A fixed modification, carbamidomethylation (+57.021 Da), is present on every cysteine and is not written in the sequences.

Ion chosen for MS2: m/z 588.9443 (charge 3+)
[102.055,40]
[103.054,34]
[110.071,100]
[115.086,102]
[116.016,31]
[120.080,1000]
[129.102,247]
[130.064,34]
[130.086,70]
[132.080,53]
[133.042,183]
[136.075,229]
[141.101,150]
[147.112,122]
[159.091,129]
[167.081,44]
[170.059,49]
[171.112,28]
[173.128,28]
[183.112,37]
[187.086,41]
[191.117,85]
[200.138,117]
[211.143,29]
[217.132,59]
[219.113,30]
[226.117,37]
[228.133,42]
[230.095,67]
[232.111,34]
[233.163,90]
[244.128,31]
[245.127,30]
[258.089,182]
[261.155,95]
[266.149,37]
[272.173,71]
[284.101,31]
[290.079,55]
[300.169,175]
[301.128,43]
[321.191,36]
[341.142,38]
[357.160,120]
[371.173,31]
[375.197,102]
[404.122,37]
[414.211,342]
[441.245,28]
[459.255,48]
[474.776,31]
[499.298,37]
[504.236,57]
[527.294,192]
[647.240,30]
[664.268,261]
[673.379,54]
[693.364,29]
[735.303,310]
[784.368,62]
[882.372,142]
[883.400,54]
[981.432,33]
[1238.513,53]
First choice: LWNLPAVFCCENNK (confidence 0.99)
Monoisotopic mass: 1763.8123 Da
Precursor mass error: -0.7 ppm
Matched intensity: 58%
Bond coverage: 8 of 13
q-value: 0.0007
Protein: Pyruvate dehydrogenase E1 component subunit alpha (DASC09_014810, A0AAV5QHQ6)
Residues the ladder does not order: L1-W2, P5-C9
Labelled peaks: 120.080 imm. F, 414.211 b3, 664.268 y5, 129.102 y1-H2O, 527.294 b4, 133.042 imm. C(cam), 300.169 b2, 159.091 imm. W, 147.112 y1, 200.138 int(NL-CO), 375.197 y3, 261.155 y2, 272.173 a2, 130.086 y1-NH3, 504.236 y4, 290.079 int(CE), 1238.513 y10, 301.128 int(WN), 228.133 int(NL), 102.055 imm. E, 499.298 a4, 404.122 int(CEN), 244.128 y2-NH3, 647.240 y5-NH3, 211.143 int(LP), 171.112 int(AV)

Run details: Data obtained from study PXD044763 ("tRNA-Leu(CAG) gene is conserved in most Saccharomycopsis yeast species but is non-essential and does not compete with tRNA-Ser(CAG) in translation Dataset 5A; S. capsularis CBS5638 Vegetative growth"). Organism of origin: Saccharomycopsis capsularis. Experimental condition: strain: CBS5638; material: cells; time: 3 days (vegetative growth); medium: YPD agar. Enzyme: trypsin. Spectrometer: Q Exactive. Fragments with a clear isotope pattern were recalculated as singly charged ions.